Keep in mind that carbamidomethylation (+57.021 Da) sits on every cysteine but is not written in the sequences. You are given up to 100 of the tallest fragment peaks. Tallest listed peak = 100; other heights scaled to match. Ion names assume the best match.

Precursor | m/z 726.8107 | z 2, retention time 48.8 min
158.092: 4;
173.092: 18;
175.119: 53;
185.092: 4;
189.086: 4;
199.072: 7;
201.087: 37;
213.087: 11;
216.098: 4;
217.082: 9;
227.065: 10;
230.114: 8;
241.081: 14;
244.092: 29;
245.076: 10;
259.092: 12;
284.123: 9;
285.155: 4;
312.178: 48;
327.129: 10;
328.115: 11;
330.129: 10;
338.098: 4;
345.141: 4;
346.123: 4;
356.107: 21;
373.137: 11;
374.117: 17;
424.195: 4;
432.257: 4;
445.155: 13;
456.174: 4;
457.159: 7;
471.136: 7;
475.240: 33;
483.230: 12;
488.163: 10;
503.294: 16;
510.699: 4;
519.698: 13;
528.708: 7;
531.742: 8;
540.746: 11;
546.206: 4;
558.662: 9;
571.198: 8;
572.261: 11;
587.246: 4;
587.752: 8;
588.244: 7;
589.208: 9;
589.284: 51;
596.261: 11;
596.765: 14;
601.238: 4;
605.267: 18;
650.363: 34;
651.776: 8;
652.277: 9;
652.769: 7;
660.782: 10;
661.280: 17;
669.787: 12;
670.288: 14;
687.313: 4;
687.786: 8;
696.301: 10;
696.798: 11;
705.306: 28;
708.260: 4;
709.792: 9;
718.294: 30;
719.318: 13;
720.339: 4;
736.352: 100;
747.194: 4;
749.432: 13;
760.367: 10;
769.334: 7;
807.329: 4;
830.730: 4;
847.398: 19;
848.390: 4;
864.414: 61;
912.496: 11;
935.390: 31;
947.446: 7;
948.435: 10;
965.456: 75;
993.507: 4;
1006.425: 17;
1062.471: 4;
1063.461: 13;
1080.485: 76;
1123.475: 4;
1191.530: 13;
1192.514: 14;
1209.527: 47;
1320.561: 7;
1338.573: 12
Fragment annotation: y1 at 175.119; y2 at 312.178; y3 at 475.240; y4 at 589.284; y5 at 736.352; y6 at 864.414; y7 at 965.456; y7^2 at 483.230; y8 at 1080.485; y8^2 at 540.746; y9 at 1209.527; y9^2 at 605.267; y10 at 1338.573; y10^2 at 669.787; b2 at 244.092; b3 at 373.137; b4 at 488.163; b5 at 589.208; y1-NH3 at 158.092; y4-NH3 at 572.261; y6-NH3^2 at 424.195; y7-H2O at 947.446; y7-NH3 at 948.435; y8-H2O at 1062.471; y8-NH3 at 1063.461; y8-H2O^2 at 531.742; y9-H2O^2 at 596.261; y10-H2O at 1320.561; y10-H2O^2 at 660.782; y10-NH3^2 at 661.280; b5-H2O at 571.198; a2 at 216.098; a3 at 345.141; precursor-NH3^2 at 718.294; int. DT-CO at 189.086; int. DT-H2O at 199.072; int. DT at 217.082; int. ED-H2O at 227.065; int. TQ at 230.114; int. EE-H2O at 241.081; int. ED at 245.076; int. EE at 259.092; int. EDT-H2O at 328.115; int. EDT at 346.123; int. EED-H2O at 356.107; int. EED at 374.117; y9-H2O^2 M+1 at 596.765; y10^2 M+1 at 670.288
Ranked matches: {"[Carbamyl]-AEEDTQFNYHR": 0.99}
Mods: carbamylation on the N-terminus
Formula: C61H85N19O23
Theoretical neutral mass: 1451.6066 Da
Precursor mass error: +0.2 ppm
Taxon: Homo sapiens
Measured neutral mass: 1451.607 Da

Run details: Sample source (organism): Homo sapiens. Sample conditions: strain: NB4; material: cells; medium: RPMI-1640; method: label-free nanoLC-MS/MS, Q Exactive, Top10 HCD. Proteins were proteolysed with trypsin. The fragmentation method was HCD.